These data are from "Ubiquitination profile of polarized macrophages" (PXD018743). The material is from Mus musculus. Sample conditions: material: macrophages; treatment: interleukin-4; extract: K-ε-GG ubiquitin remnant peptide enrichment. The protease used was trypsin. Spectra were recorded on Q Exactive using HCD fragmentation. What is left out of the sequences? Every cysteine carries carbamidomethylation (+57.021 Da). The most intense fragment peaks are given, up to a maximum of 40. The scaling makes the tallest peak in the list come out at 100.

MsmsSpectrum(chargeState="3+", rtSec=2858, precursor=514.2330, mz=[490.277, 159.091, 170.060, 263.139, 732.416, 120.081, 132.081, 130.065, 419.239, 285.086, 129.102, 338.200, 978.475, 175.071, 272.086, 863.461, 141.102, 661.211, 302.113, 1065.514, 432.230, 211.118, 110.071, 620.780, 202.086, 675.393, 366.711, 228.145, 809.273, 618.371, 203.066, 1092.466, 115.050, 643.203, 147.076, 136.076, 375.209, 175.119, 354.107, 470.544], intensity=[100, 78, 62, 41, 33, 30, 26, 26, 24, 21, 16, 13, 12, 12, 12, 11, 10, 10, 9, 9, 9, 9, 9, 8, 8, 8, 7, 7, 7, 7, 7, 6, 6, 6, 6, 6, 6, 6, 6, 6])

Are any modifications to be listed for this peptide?
Yes, it has a diglycine remnant of ubiquitin on K8.

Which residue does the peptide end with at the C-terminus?
F = phenylalanine.

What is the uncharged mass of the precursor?
Subtract 1.00728 from the m/z and multiply the result by 3: 1539.677 Da.

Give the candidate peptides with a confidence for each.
{"WDSSSDMK(gg)ARPF": 0.99}

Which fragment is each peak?
120.081 immonium F
147.076 int. SS-CO
159.091 immonium W
175.071 int. SS
203.066 int. DS
228.145 int. AR
263.139 y2+
302.113 b2+
366.711 y5++
419.239 y3+
432.230 y6++
490.277 y4+
732.416 y5+
809.273 b7+
863.461 y6+
978.475 y7+
1065.514 y8+

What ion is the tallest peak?
The ion at m/z 490.277 is y4+, corresponding to the last 4 residues (ARPF), charge 1+.

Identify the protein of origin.
WD repeat- and FYVE domain-containing protein 4 (Wdfy4, E9Q2M9), residues 731 to 742.

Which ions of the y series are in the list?
y2, y3, y4, y5, y6, y7 and y8.

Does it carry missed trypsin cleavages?
No site was missed.